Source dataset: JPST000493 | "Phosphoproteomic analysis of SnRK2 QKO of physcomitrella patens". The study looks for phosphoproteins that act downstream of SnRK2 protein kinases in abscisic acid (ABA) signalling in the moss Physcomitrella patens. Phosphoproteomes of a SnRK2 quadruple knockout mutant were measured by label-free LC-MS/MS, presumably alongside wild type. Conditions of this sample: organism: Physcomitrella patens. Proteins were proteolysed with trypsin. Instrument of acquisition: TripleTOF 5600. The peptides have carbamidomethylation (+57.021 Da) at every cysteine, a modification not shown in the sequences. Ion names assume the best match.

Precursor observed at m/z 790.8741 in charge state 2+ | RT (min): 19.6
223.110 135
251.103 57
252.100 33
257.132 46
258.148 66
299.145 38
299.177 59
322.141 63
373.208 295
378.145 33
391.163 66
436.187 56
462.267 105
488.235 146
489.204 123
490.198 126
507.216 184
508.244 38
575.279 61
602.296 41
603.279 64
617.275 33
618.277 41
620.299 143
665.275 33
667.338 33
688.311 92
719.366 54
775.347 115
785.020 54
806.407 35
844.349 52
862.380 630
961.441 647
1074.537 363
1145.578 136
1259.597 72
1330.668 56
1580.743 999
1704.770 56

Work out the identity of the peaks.
  373.21 y3
  488.24 y4
  617.28 y5
  688.31 y6
  775.35 y7
  862.38 y8
  961.44 y9
  1074.54 y10
  1145.58 y11
  1259.60 y12
  1330.67 y13
  251.10 b2
  322.14 b3
  436.19 b4
  507.22 b5
  620.30 b6
  719.37 b7
  806.41 b8
  258.15 y2-H2O
  489.20 b5-H2O
  490.20 b5-NH3
  602.30 b6-H2O
  603.28 b6-NH3
  223.11 a2
  1580.74 p

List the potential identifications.
SYANAIVSSAEDPEK (very high, 99%)

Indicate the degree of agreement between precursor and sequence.
-1.9 ppm, based on a calculated m/z of 790.8756.

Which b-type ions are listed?
b2, b3, b4, b5, b6, b7 and b8.